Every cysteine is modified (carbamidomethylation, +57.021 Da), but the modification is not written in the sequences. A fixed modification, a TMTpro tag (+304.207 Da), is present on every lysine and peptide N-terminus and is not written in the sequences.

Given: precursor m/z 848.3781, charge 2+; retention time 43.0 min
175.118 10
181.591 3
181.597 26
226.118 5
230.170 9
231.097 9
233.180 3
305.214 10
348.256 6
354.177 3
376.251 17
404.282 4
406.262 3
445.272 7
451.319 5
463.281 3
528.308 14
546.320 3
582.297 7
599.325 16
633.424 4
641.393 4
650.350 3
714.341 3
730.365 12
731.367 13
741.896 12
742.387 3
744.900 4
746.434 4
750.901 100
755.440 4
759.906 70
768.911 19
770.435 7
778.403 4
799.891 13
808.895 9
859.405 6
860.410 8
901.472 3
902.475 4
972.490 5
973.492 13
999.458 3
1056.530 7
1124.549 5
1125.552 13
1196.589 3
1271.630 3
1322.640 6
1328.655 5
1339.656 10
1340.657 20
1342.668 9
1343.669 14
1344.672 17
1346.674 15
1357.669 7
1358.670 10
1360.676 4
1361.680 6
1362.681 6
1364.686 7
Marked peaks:
175.118 → y1
599.325 → y5
730.365 → y6
859.405 → y7
972.490 → y8
376.251 → b1
582.297 → y5-17
445.272 → b2-98
999.458 → b6-98
348.256 → a1
305.214 → tag ion
Peptide: AS[Phospho]T[Phospho]IEMPQQAR (fairly confident)
Formula: C58[13C]7H113N17[15N]2O27P2S
Precursor error: -0.5 ppm
Explained intensity: 15%
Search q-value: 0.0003
Measured neutral mass: 1694.742 Da
Residues whose order the peaks leave open: S2-T3, P7-A10

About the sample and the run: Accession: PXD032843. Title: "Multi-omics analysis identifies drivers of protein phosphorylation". Sample organism: Mus musculus. Sample details: strain: Collaborative Cross strains (mixed in multiplex); material: heart; treatment: fasted 6 hours; extract: Fe-NTA phosphopeptide enrichment; multiplexed samples: male and female mice of 58 Collaborative Cross strains plus pooled reference. Proteins were digested with trypsin. Ion dissociation was performed by HCD.